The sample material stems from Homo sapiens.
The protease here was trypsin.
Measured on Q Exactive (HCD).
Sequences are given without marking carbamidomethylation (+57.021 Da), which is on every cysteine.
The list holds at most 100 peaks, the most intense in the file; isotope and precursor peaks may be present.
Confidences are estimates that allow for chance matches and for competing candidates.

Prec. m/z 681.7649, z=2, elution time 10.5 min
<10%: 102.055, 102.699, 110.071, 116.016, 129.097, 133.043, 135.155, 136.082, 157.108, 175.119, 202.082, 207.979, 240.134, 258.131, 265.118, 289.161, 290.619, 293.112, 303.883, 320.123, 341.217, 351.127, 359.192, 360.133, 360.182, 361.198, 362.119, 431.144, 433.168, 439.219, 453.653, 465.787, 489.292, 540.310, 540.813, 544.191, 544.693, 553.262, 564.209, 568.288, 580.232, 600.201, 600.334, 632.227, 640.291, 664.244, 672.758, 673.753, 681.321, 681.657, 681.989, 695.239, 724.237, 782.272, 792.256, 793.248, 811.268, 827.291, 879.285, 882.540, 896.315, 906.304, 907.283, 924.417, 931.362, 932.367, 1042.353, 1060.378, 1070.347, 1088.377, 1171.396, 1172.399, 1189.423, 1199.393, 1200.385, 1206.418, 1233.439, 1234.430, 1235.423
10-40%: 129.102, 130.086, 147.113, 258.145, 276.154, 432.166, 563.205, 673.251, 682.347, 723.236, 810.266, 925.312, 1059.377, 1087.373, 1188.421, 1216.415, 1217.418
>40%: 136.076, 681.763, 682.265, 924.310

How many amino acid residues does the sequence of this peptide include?
10 amino acid residues.

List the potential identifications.
RCDMCSNYEK (99%)

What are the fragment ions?
Imm-E at 102.055; y1-H2O+ at 129.102; y1-NH3+ at 130.086; Imm-C(cam) at 133.043; Imm-Y at 136.076; y1+ at 147.113; SN internal at 202.082; y2-H2O+ at 258.145; YE-CO internal at 265.118; y2+ at 276.154; YE internal at 293.112; b5++ at 362.119; b3+ at 432.166; b3+ isotope at 433.168; y3+ at 439.219; b7-H2O++ at 453.653; b8++ at 544.191; b8++ isotope at 544.693; y4+ at 553.262; b4+ at 563.205; b4+ isotope at 564.209; b9-NH3++ at 600.201; y5+ at 640.291; precursor-H2O++ at 672.758; precursor-NH3++ at 673.251; precursor-NH3++ isotope at 673.753; precursor++ at 681.763; precursor++ isotope at 682.265; a5+ at 695.239; b5+ at 723.236; b5+ isotope at 724.237; a6+ at 782.272; b6-H2O+ at 792.256; b6-NH3+ at 793.248; b6+ at 810.266; b6+ isotope at 811.268; a7+ at 896.315; b7-H2O+ at 906.304; b7-NH3+ at 907.283; b7+ at 924.310; b7+ isotope at 925.312; y7+ at 931.362; y7+ isotope at 932.367; a8+ at 1059.377; a8+ isotope at 1060.378; b8-NH3+ at 1070.347; b8+ at 1087.373; b8+ isotope at 1088.377; a9+ at 1188.421; a9+ isotope at 1189.423; b9-NH3+ at 1199.393; y9+ at 1206.418; b9+ at 1216.415; b9+ isotope at 1217.418

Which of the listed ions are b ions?
b3, b4, b5, b6, b7, b8 and b9.

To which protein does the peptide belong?
Rab GTPase-binding effector protein 1 (RABEP1, Q15276), residues 532 to 541.